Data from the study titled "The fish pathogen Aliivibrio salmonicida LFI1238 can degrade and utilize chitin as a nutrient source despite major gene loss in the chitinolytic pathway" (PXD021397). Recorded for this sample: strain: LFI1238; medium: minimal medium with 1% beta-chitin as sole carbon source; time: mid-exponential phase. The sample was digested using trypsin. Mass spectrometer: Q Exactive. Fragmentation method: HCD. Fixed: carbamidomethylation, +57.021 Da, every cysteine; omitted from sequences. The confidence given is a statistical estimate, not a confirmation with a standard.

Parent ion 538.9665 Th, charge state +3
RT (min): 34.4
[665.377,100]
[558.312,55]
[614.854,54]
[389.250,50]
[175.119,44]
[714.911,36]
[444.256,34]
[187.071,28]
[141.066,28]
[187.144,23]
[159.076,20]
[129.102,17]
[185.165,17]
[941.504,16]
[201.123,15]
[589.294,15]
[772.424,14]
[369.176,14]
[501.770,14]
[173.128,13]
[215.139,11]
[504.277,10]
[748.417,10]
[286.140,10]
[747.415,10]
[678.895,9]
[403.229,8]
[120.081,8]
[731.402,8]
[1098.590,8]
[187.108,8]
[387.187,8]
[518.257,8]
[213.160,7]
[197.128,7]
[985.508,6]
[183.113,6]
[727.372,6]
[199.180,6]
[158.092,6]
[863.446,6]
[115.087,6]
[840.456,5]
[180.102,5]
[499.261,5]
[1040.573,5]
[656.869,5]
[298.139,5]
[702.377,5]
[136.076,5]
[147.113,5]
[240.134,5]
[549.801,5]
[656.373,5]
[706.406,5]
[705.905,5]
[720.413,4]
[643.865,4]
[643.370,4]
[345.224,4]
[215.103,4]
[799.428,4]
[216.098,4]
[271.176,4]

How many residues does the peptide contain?
14 amino acid residues.

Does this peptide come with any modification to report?
Negative.

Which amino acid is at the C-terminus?
That is arginine (R).

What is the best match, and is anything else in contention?
ADVTILDRNLDTLR - near certain

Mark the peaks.
158.092 is y1-NH3 | 159.076 is a2 | 173.128 is internal-VT-CO | 175.119 is y1 | 183.113 is internal-VT-H2O | 187.071 is b2 | 187.108 is internal-DV-CO | 187.144 is internal-TI-CO | 197.128 is internal-TI-H2O | 201.123 is internal-VT | 215.103 is internal-DV | 215.139 is internal-TI | 271.176 is y2-NH3 | 286.140 is b3 | 369.176 is b4-H2O | 387.187 is b4 | 389.250 is y3 | 444.256 is y7 2+ | 499.261 is internal-LDRN | 501.770 is y8 2+ | 504.277 is y4 | 549.801 is y9-NH3 2+ | 558.312 is y9 2+ | 614.854 is y10 2+ | 656.373 is y11-H2O 2+ | 656.869 is y11-NH3 2+ | 665.377 is y11 2+ | 705.905 is y12-H2O 2+ | 706.406 is y12-H2O 2+ iso1 | 714.911 is y12 2+ | 731.402 is y6 | 772.424 is y13 2+ | 985.508 is y8-NH3 | 1098.590 is y9-NH3

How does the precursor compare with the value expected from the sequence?
The calculated m/z comes out at 538.9652, for an error of +2.5 ppm.